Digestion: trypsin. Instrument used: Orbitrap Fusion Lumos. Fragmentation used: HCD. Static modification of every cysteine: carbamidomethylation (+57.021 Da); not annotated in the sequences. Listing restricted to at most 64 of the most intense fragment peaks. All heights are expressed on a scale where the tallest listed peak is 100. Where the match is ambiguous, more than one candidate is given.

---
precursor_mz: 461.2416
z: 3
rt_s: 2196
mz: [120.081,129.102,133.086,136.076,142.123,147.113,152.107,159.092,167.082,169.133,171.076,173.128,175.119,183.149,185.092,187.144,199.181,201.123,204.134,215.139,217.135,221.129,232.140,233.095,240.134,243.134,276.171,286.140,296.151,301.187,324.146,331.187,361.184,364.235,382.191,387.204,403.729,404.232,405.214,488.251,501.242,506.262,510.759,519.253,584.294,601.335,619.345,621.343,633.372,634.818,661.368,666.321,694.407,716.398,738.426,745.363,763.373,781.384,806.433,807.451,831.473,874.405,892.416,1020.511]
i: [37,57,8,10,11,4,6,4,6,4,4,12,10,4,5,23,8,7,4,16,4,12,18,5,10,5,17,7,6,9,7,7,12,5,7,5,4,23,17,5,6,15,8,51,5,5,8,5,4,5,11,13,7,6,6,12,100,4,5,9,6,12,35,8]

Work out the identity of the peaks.
| m/z | ion |
|---|---|
| 175.119 | y1+ +R |
| 232.140 | y2+ +G |
| 361.184 | y3+ +E |
| 519.253 | y5+ +GT |
| 666.321 | y6+ +F |
| 763.373 | y7+ +P |
| 382.191 | y7++ |
| 892.416 | y8+ +E |
| 1020.511 | y9+ +K |
| 510.759 | y9++ |
| 584.294 | y10++ +F |
| 634.818 | y11++ +T |
| 215.139 | b2+ +LT |
| 619.345 | b5+ +FKE |
| 716.398 | b6+ +P |
| 501.242 | y5-H2O+ |
| 745.363 | y7-H2O+ |
| 874.405 | y8-H2O+ |
| 601.335 | b5-H2O+ |
| 187.144 | a2+ |
| 276.171 | internal FK |
| 387.204 | internal FKE-H2O |
| 405.214 | internal FKE |
| 506.262 | internal TFKE |
| 120.081 | immonium F |

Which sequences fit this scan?
LTFKEPFGTEGR
Confidence: 0.99

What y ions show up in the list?
y1, y2, y3, y5, y6, y7, y8, y9, y10 and y11.